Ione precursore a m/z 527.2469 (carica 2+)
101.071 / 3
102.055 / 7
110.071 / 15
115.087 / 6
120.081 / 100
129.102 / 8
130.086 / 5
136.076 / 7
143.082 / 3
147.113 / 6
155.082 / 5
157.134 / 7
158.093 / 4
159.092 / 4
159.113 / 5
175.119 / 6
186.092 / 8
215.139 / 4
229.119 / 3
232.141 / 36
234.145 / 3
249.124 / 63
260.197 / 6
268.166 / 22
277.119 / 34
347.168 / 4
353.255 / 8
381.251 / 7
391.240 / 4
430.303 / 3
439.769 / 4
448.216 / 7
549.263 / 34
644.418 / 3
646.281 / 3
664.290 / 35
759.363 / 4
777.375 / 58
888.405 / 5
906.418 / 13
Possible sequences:
#1 FELDTTDGR: 99%
Modifications: none | Molecular formula: C44H68N12O18 | Calculated mass: 1052.4775 Da | Bonds covered: 8 of 8 | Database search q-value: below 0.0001 | Order not shown by the fragments: none
Peak annotations: 175.119 (y1); 232.141 (y2); 347.168 (y3); 448.216 (y4); 549.263 (y5); 664.290 (y6); 777.375 (y7); 906.418 (y8); 277.119 (b2); 158.093 (y1-NH3); 646.281 (y6-H2O); 759.363 (y7-H2O); 888.405 (y8-H2O); 249.124 (a2); 229.119 (internal-LD); 102.055 (imm. E); 120.081 (imm. F)

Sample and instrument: The proteins underwent trypsin digestion. Note that fragmentation was by HCD.